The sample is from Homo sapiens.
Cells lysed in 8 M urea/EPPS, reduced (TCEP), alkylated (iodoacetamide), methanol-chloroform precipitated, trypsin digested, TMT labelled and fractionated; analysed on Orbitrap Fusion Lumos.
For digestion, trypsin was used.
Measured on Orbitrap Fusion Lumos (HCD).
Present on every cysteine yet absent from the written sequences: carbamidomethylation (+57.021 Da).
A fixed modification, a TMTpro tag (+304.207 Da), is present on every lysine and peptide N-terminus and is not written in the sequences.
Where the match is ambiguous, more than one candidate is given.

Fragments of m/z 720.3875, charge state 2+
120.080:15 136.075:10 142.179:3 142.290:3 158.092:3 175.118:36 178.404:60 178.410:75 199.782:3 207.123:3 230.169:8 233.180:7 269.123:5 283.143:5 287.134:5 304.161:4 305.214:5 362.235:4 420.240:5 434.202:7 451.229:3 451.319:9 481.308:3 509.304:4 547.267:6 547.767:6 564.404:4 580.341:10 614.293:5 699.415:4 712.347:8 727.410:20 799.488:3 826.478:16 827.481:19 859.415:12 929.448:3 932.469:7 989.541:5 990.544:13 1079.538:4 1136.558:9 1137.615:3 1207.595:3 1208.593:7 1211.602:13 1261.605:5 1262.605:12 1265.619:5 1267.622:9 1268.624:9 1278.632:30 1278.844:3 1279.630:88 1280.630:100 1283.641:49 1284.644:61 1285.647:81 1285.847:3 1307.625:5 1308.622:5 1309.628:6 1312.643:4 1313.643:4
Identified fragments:
y1 +R 175.12
y2 +E 304.16
y3 +F 451.23
y4 +Y 614.29
b1 +G 362.24
b2 +F 509.30
b3 +A 580.34
b4 +F 727.41
b5 +V 826.48
b6 +Y 989.54
y1-NH3 158.09
y2-NH3 287.13
y3-NH3 434.20
a2 481.31
a4 699.42
F immonium 120.08
Y immonium 136.08
tag ion 305.21
Sequences that fit:
#1 GFAFVYFER | 0.99
Mods: only the fixed ones | Molecular formula: C65[13C]7H99N13[15N]2O16 | Monoisotopic mass: 1438.7570 Da | Matched intensity: 17% | Backbone bonds with an ion: 8 of 8 | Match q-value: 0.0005 | Protein match: Transformer-2 protein homolog alpha (TRA2A, Q13595) | Neutral mass: 1438.760 Da | Order not shown by the fragments: none